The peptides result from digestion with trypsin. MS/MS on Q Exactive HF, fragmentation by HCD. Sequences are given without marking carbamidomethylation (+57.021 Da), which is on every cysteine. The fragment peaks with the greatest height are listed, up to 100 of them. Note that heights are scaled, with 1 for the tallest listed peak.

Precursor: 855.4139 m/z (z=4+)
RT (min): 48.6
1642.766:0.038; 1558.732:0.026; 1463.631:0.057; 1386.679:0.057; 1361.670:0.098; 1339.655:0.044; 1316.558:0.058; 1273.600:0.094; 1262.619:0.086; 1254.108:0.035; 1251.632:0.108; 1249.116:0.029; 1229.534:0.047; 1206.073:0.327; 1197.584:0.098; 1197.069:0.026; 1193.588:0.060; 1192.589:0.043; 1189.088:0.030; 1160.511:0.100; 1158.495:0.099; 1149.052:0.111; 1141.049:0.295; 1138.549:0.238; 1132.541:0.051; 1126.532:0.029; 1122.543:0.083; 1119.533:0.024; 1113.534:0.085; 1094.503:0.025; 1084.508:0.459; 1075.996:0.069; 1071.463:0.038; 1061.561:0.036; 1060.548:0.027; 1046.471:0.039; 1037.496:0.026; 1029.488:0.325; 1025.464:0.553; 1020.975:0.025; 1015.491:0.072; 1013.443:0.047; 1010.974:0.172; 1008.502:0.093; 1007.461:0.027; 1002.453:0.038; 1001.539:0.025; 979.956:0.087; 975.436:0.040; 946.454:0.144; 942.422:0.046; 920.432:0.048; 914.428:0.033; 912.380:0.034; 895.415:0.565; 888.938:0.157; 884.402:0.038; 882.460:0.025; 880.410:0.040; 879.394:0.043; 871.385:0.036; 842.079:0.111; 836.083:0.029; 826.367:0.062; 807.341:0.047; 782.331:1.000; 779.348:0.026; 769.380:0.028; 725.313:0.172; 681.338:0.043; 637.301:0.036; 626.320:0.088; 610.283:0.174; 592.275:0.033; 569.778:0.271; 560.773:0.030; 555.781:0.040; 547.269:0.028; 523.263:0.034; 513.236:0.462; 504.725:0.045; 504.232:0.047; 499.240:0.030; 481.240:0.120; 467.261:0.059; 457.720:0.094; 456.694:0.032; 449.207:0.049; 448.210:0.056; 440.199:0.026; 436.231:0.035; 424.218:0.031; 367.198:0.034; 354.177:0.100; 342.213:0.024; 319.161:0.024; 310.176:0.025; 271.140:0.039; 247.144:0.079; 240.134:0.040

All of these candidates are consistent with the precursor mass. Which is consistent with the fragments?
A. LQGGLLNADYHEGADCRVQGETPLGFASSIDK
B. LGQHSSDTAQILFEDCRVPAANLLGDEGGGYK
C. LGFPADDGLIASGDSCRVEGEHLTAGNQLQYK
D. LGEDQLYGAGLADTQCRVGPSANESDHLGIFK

LGQHSSDTAQILFEDCRVPAANLLGDEGGGYK, labeled B. The matched b and y ions number 2 for A, 36 for B, 1 for C and 1 for D.

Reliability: 0.99
Peak labels:
240.134  int PAA
310.176  y2
354.177  int PAAN
367.198  y3
424.218  y4
436.231  b4
440.199  b9-H2O²⁺
448.210  y9²⁺
449.207  b9²⁺
467.261  int PAANL
481.240  y5
504.232  b10-H2O²⁺
504.725  b10-NH3²⁺
513.236  b10²⁺
523.263  b5
560.773  b11-H2O²⁺
569.778  b11²⁺
626.320  b12²⁺
681.338  y14²⁺
782.331  y8
826.367  b8
842.079  b23³⁺
879.394  b9-H2O
888.938  y17²⁺
895.415  y9
946.454  y18²⁺
979.956  b17²⁺
1002.453  y19-NH3²⁺
1007.461  b10-H2O
1008.502  y10
1010.974  y19²⁺
1020.975  b18-NH3²⁺
1025.464  b10
1029.488  b18²⁺
1075.996  y20-NH3²⁺
1084.508  y20²⁺
1113.534  b20²⁺
1122.543  y11
1132.541  y21-NH3²⁺
1138.549  b11
1141.049  y21²⁺
1149.052  b21²⁺
1189.088  y22-NH3²⁺
1193.588  y12
1197.069  b22-H2O²⁺
1197.584  y22²⁺
1206.073  b22²⁺
1251.632  b12
1254.108  b23-NH3²⁺
1262.619  b23²⁺
1361.670  y14
1642.766  b15